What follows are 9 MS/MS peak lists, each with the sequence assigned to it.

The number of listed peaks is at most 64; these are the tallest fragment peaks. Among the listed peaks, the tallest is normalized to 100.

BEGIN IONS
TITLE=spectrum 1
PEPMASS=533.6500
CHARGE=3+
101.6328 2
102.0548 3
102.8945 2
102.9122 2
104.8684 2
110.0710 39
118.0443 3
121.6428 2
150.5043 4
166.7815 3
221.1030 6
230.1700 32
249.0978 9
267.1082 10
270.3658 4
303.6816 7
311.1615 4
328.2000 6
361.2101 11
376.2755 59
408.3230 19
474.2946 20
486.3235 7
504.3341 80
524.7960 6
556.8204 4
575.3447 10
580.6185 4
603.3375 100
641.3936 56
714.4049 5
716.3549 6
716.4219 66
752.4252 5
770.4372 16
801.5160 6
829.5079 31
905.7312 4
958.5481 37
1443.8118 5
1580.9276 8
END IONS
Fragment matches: 376.28 = y1+ +K[+229.1629], 504.33 = y2+ +Q, 641.39 = y3+ +H, 770.44 = y4+ +E, 361.21 = b1+ +[+229.1629]-M, 474.29 = b2+ +L, 603.34 = b3+ +E, 716.42 = b4+ +I, 829.51 = b5+ +L, 958.55 = b6+ +E, 486.32 = y2-H2O+, 752.43 = y4-H2O+, 575.34 = a3+, 801.52 = a5+, 249.10 = int EH-H2O, 267.11 = int EH, 102.05 = immonium E, 110.07 = immonium H, 230.17 = tag ion
Putative peptide: [+229.1629]-MLEILEHQK[+229.1629]
Assignment confidence: very strong
Mods: a TMT 6/10/11-plex tag on the N-terminus and a TMT 6/10/11-plex tag on K9
Protein match: Uridine 5'-monophosphate synthase (UMPS, A0A8C0Z612)
Location: 179-187

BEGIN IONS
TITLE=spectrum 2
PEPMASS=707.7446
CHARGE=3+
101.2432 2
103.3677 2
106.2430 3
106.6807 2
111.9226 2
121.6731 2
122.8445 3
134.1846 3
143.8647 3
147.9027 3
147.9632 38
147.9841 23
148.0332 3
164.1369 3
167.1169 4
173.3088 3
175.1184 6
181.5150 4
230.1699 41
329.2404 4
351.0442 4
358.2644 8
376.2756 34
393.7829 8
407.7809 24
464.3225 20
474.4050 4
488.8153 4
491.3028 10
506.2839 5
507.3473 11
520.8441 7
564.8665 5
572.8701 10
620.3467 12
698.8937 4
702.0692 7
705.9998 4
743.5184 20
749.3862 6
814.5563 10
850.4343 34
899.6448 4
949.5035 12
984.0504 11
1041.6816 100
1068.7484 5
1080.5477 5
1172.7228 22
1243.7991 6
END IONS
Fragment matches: 376.28 = y1+ +K[+229.1629], 491.30 = y2+ +D, 620.35 = y3+ +E, 749.39 = y4+ +E, 850.43 = y5+ +T, 949.50 = y6+ +V, 1080.55 = y7+ +M, 743.52 = b3+ +[+229.1629]-K[+229.1629]GV, 814.56 = b4+ +A, 407.78 = b4++, 464.32 = b5++ +I, 1041.68 = b6+ +N, 1172.72 = b7+ +M, 358.26 = y1-H2O+, 702.07 = precursor-NH3+++, 230.17 = tag ion
Putative peptide: [+229.1629]-K[+229.1629]GVAINMVTEEDK[+229.1629]
Assignment confidence: very strong
Mods: a TMT 6/10/11-plex tag on the N-terminus, a TMT 6/10/11-plex tag on K1 and a TMT 6/10/11-plex tag on K13
Protein match: RNA helicase (EIF4A1, A0A8C0NHT7)
Location: 369-381

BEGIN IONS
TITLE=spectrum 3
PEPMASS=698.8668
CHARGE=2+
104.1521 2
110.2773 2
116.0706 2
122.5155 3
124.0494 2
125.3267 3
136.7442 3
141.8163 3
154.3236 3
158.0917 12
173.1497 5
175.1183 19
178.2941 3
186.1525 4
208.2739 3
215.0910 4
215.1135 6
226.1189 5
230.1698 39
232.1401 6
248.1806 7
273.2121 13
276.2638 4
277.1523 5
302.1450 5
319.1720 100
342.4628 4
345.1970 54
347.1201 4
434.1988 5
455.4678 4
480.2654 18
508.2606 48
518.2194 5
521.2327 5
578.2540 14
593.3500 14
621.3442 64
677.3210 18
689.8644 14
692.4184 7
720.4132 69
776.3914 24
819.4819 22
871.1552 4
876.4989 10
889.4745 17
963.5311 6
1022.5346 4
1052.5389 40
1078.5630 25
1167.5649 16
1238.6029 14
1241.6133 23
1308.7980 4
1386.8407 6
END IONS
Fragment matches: 175.12 = y1+ +R, 232.14 = y2+ +G, 319.17 = y3+ +S, 434.20 = y4+ +D, 521.23 = y5+ +S, 578.25 = y6+ +G, 677.32 = y7+ +V, 776.39 = y8+ +V, 889.47 = y9+ +I, 1052.54 = y10+ +Y, 345.20 = b1+ +[+229.1629]-D, 508.26 = b2+ +Y, 621.34 = b3+ +I, 720.41 = b4+ +V, 819.48 = b5+ +V, 876.50 = b6+ +G, 963.53 = b7+ +S, 1078.56 = b8+ +D, 158.09 = y1-NH3+, 215.11 = y2-NH3+, 302.15 = y3-NH3+, 480.27 = a2+, 593.35 = a3+, 692.42 = a4+, 689.86 = precursor-H2O++, 277.15 = int YI, 347.12 = int GSDS, 230.17 = tag ion
Putative peptide: [+229.1629]-DYIVVGSDSGR
Assignment confidence: very strong
Mods: a TMT 6/10/11-plex tag on the N-terminus
Protein match: Splicing factor 3B subunit 3 (SF3B3, A0A8C0SSU9)
Location: 76-86

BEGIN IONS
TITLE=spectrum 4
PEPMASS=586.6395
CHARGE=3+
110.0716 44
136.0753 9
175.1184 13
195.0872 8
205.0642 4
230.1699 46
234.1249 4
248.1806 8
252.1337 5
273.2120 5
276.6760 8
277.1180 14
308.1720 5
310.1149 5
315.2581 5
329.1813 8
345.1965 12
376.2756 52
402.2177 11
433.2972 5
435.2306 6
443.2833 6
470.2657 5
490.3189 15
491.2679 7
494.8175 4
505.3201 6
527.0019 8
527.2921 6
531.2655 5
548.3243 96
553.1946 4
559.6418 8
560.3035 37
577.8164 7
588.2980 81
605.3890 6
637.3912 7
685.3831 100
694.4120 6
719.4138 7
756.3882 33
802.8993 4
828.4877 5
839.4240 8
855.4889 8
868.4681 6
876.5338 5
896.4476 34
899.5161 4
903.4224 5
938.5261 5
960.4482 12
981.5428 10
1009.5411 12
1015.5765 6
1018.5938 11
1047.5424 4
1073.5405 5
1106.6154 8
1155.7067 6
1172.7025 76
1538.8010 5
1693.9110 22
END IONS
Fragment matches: 376.28 = y1+ +K[+229.1629], 548.32 = y3+ +GD, 685.38 = y4+ +H, 855.49 = y6+ +GI, 345.20 = b1+ +[+229.1629]-D, 402.22 = b2+ +G, 588.30 = b3+ +W, 756.39 = b5+ +PA, 903.42 = b6+ +M[+15.9949], 960.45 = b7+ +G, 938.53 = y7-CH4SO+, 1106.62 = y9-CH4SO+, 839.42 = b6-CH4SO+, 896.45 = b7-CH4SO+, 560.30 = a3+, 195.09 = int HG, 205.06 = int M[+15.9949]G, 308.17 = int GIH, 310.11 = int HGD, 110.07 = immonium H, 230.17 = tag ion
Putative peptide: [+229.1629]-DGWPAM[+15.9949]GIHGDK[+229.1629]
Assignment confidence: very strong
Mods: a TMT 6/10/11-plex tag on the N-terminus, oxidation on M6 and a TMT 6/10/11-plex tag on K12
Protein match: Probable ATP-dependent RNA helicase DDX5 (DDX5, A0A8C0RLH5)
Location: 364-375

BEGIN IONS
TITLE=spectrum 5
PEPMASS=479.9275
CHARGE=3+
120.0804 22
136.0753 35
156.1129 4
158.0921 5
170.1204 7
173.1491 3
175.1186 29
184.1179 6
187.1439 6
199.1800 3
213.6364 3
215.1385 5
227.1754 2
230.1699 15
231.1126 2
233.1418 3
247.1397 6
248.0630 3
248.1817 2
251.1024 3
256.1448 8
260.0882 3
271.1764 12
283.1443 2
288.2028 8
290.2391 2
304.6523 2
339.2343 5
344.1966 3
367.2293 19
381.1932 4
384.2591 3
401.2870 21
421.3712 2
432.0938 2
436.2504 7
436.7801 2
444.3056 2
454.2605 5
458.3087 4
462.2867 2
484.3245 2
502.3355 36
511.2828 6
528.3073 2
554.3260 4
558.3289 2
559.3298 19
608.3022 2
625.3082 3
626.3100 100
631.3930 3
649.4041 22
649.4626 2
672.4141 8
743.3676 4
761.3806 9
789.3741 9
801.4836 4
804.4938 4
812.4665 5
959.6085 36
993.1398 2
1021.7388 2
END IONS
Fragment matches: 175.12 = y1+ +R, 288.20 = y2+ +L, 401.29 = y3+ +L, 502.34 = y4+ +T, 649.40 = y5+ +F, 812.47 = y6+ +Y, 367.23 = b1+ +[+229.1629]-H, 184.12 = b1++, 454.26 = b2+ +S, 511.28 = b3+ +G, 256.14 = b3++, 626.31 = b4+ +D, 789.37 = b5+ +Y, 158.09 = y1-NH3+, 271.18 = y2-NH3+, 384.26 = y3-NH3+, 484.32 = y4-H2O+, 631.39 = y5-H2O+, 436.25 = b2-H2O+, 247.14 = b3-H2O++, 608.30 = b4-H2O+, 304.65 = b4-H2O++, 339.23 = a1+, 761.38 = a5+, 187.14 = int TL-CO, 199.18 = int LL-CO, 215.14 = int TL, 227.18 = int LL, 260.09 = int SGD, 120.08 = immonium F, 136.08 = immonium Y, 230.17 = tag ion
Putative peptide: [+229.1629]-HSGDYFTLLR
Assignment confidence: very strong
Mods: a TMT 6/10/11-plex tag on the N-terminus

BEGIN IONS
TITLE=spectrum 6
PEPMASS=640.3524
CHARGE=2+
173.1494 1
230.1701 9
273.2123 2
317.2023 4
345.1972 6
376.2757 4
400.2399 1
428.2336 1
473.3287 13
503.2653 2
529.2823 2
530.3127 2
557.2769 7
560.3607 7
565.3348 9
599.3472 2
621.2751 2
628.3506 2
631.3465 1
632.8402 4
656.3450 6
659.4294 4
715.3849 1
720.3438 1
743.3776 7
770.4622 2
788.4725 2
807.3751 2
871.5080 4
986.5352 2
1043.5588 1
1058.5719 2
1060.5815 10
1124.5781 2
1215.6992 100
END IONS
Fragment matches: 376.28 = y1+ +K[+229.1629], 473.33 = y2+ +P, 560.36 = y3+ +S, 659.43 = y4+ +V, 788.47 = y5+ +E, 345.20 = b1+ +[+229.1629]-D, 621.28 = b3+ +M[+15.9949]E, 720.34 = b4+ +V, 807.38 = b5+ +S, 770.46 = y5-H2O+, 871.51 = y6-CH4SO+, 428.23 = b2-CH4SO+, 557.28 = b3-CH4SO+, 656.35 = b4-CH4SO+, 743.38 = b5-CH4SO+, 317.20 = a1+, 631.35 = precursor-H2O++, 230.17 = tag ion
Putative peptide: [+229.1629]-DM[+15.9949]EVSPK[+229.1629]
Assignment confidence: very strong
Mods: a TMT 6/10/11-plex tag on the N-terminus, oxidation on M2 and a TMT 6/10/11-plex tag on K7
Protein match: Microtubule-associated protein (MAP4, A0A8C0P3H4)
Location: 395-401

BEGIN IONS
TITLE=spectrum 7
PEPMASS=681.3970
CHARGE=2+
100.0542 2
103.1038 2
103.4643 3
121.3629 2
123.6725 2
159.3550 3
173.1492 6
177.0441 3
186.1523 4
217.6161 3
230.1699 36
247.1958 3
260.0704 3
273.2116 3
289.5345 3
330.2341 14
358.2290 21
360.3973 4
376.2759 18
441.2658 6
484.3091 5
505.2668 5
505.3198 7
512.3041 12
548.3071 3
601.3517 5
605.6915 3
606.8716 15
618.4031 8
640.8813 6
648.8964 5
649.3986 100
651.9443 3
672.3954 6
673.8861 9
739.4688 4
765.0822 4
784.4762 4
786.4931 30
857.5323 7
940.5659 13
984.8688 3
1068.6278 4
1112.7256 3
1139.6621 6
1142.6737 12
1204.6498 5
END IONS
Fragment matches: 376.28 = y1+ +K[+229.1629], 505.32 = y2+ +E, 618.40 = y3+ +I, 786.49 = y5+ +PA, 857.53 = y6+ +A, 358.23 = b1+ +[+229.1629]-Q, 505.27 = b2+ +M[+15.9949], 940.57 = y7-CH4SO+, 441.27 = b2-CH4SO+, 512.30 = b3-CH4SO+, 330.23 = a1+, 548.31 = a3+, 649.40 = precursor-CH4SO++, 672.40 = precursor-H2O++, 230.17 = tag ion
Putative peptide: [+229.1629]-QM[+15.9949]APAIEK[+229.1629]
Assignment confidence: very strong
Mods: a TMT 6/10/11-plex tag on the N-terminus, oxidation on M2 and a TMT 6/10/11-plex tag on K8

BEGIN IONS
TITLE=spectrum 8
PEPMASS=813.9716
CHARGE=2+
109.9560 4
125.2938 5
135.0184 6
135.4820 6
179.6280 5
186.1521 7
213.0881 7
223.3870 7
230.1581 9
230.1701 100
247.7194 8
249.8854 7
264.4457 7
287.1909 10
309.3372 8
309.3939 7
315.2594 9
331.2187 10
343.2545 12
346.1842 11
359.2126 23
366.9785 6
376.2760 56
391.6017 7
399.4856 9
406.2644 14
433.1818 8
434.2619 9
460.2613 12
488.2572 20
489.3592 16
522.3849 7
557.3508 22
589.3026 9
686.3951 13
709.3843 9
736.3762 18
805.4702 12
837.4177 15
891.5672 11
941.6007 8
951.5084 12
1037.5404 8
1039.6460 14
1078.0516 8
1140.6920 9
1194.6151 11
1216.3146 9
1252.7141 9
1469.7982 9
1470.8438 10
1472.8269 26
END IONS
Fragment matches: 376.28 = y1+ +K[+229.1629], 489.36 = y2+ +I, 891.57 = y6+, 359.21 = b1+ +[+229.1629]-E, 488.26 = b2+ +E, 589.30 = b3+ +T, 736.38 = b4+ +F, 837.42 = b5+ +T, 1037.54 = b7+ +LS, 331.22 = a1+, 460.26 = a2+, 230.17 = tag ion
Putative peptide: [+229.1629]-EETFTLSTIK[+229.1629]
Assignment confidence: very strong
Mods: a TMT 6/10/11-plex tag on the N-terminus and a TMT 6/10/11-plex tag on K10
Protein match: Coatomer subunit gamma (COPG1, A0A8C0Z7D6)
Location: 786-795

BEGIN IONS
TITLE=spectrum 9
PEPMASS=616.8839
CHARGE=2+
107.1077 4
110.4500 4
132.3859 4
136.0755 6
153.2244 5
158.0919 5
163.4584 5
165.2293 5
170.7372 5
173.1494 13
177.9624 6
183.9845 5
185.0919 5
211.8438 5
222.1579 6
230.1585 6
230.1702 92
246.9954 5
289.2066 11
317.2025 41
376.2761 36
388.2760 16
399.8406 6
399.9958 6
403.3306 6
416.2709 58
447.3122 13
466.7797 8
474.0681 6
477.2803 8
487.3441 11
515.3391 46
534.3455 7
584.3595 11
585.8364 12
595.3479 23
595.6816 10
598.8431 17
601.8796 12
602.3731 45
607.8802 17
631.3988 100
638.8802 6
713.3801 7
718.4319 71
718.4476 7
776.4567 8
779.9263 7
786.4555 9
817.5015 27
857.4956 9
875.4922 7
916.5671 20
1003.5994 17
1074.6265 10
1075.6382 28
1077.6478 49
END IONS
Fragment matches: 376.28 = y1+ +K[+229.1629], 447.31 = y2+ +A, 534.35 = y3+ +S, 631.40 = y4+ +P, 718.43 = y5+ +S, 817.50 = y6+ +V, 916.57 = y7+ +V, 317.20 = b1+ +[+229.1629]-S, 416.27 = b2+ +V, 515.34 = b3+ +V, 602.37 = b4+ +S, 786.46 = b6+ +PS, 857.50 = b7+ +A, 584.36 = b4-H2O+, 289.21 = a1+, 388.28 = a2+, 487.34 = a3+, 607.88 = precursor-H2O++, 185.09 = int SP, 230.17 = tag ion
Putative peptide: [+229.1629]-SVVSPSAK[+229.1629]
Assignment confidence: very strong
Mods: a TMT 6/10/11-plex tag on the N-terminus and a TMT 6/10/11-plex tag on K8
Protein match: Tether containing UBX domain for GLUT4 (ASPSCR1, A0A8C0NKM9)
Location: 270-277

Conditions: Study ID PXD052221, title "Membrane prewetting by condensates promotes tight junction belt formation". Species: Canis lupus familiaris. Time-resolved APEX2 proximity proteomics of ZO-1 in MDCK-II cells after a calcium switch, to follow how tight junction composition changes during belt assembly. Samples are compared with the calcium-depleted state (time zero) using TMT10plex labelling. The sample was digested using trypsin. MS used: Orbitrap Fusion Lumos.